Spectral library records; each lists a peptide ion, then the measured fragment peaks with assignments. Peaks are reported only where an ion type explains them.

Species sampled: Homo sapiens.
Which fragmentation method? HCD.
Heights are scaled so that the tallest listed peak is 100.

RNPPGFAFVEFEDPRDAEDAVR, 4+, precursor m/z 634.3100
102.055 5 immonium E
120.081 85 immonium F
143.118 2 internal-AV-28
158.092 1 y1-17
171.113 2 internal-AV
173.092 1 internal-AE-28
175.119 22 y1
177.102 11 internal-GF-28
191.118 1 internal-FA-28
201.088 1 internal-AE
201.123 7 internal-VE-28
205.097 5 internal-GF
213.086 1 internal-DP
219.112 1 internal-FA
219.149 5 internal-FV-28
229.117 5 internal-VE
233.129 4 b4^2
247.143 2 internal-FV
249.122 2 internal-EF-28
254.162 1 internal-PR
271.150 2 b2
277.117 1 internal-EF
345.224 15 y3
370.692 1 b7^2
460.253 1 y4
506.245 5 y9-17^2
514.759 100 y9^2
522.277 10 b5
641.349 6 a6
652.309 2 b6-17
660.327 5 y6
669.347 17 b6
710.328 8 y12^2
712.387 14 a7
740.385 28 b7
774.852 5 y13^2
775.348 9 y7
824.385 4 y14^2
859.458 13 a8
887.447 17 b8
1011.492 1 y9-17
1115.559 2 b10
How sure: high

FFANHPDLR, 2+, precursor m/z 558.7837
110.071 34 immonium H
120.081 100 immonium F
175.119 27 y1
252.109 6 internal-NH
267.149 40 a2
288.203 71 y2
295.144 21 b2
366.182 7 b3
500.282 24 y4
637.342 11 y5
751.387 12 y6
805.396 4 y7-17
822.421 30 y7
829.365 10 b7
969.493 5 y8
How sure: high